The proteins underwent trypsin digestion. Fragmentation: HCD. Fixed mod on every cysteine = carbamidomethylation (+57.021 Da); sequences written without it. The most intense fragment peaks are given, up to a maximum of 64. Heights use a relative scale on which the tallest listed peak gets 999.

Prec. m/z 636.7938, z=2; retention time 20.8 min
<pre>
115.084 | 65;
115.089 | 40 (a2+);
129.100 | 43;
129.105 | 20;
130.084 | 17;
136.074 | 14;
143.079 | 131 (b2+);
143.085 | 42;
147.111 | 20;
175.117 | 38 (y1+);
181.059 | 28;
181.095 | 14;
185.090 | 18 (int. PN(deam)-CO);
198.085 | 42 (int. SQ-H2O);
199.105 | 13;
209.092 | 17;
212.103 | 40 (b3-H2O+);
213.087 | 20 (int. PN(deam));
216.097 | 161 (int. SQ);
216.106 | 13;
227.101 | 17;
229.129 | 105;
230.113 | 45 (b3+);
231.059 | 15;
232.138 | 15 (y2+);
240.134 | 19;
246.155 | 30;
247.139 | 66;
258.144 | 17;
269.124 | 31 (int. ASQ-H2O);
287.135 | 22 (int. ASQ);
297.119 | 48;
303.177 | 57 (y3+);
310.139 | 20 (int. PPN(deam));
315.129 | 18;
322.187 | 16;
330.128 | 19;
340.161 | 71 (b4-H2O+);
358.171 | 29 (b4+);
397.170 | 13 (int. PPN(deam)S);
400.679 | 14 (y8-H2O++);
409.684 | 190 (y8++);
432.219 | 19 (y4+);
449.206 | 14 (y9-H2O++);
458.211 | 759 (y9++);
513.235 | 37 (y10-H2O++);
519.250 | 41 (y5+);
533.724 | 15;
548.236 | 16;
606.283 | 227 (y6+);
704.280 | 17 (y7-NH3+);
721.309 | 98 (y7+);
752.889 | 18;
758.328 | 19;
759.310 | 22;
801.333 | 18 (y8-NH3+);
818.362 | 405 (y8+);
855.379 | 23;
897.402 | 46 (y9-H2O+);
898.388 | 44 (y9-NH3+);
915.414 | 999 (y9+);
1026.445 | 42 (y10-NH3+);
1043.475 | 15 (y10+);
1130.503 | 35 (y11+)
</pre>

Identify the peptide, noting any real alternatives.
AASQPPN(deam)SSEAGR (0.99)

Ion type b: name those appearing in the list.
b2, b3 and b4.

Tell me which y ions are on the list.
y1, y2, y3, y4, y5, y6, y7, y8, y9, y10 and y11.

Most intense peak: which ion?
m/z 915.414 is labelled y9+, which refers to the last 9 residues (PPNSSEAGR), charge 1+.

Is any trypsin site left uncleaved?
No.